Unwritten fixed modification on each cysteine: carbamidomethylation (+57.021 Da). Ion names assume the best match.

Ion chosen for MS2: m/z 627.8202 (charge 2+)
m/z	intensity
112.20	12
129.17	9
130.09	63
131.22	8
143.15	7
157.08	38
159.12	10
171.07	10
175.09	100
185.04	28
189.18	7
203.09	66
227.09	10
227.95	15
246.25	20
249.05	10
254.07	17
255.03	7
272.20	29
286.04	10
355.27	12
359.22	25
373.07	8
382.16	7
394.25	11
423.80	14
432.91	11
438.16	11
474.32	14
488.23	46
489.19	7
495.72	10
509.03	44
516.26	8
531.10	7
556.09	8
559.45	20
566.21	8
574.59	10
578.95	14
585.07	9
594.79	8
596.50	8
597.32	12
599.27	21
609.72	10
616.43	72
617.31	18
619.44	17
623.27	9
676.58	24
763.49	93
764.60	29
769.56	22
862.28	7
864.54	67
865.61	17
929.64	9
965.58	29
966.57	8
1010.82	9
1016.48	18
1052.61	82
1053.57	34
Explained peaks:
246.25 y2
359.22 y3
488.23 y4
616.43 y5
763.49 y6
382.16 y6^2
864.54 y7
432.91 y7^2
965.58 y8
1052.61 y9
203.09 b2
157.08 y1-H2O
272.20 b3-H2O
474.32 b5-H2O
175.09 a2 or y1
489.19 y4 iso1
617.31 y5 iso1
764.60 y6 iso1
865.61 y7 iso1
966.57 y8 iso1
1053.57 y9 iso1
Assignment: TTSTTFQELAR
Reliability: 0.99
Molecular formula: C53H87N15O20
Calculated mass: 1253.6252 Da
Matched intensity: 58%
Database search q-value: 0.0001
From protein: 4-hydroxy-3-methylbut-2-en-1-yl diphosphate synthase (flavodoxin) (ispG, A0A2N9AUL0)
Location: 334-344
Taxon: Methylorubrum extorquens
Order taken from the database: A10-R11

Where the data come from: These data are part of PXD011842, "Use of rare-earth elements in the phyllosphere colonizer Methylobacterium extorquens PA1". The sample was prepared from Methylorubrum extorquens PA1. Recorded for this sample: strain: PA1; material: bacterial cells; setting: in planta (Arabidopsis thaliana phyllosphere). Digestion: trypsin. Mass spectrometer Orbitrap Fusion, fragmentation HCD. Fragment masses are of low resolution, good to about 0.5 m/z.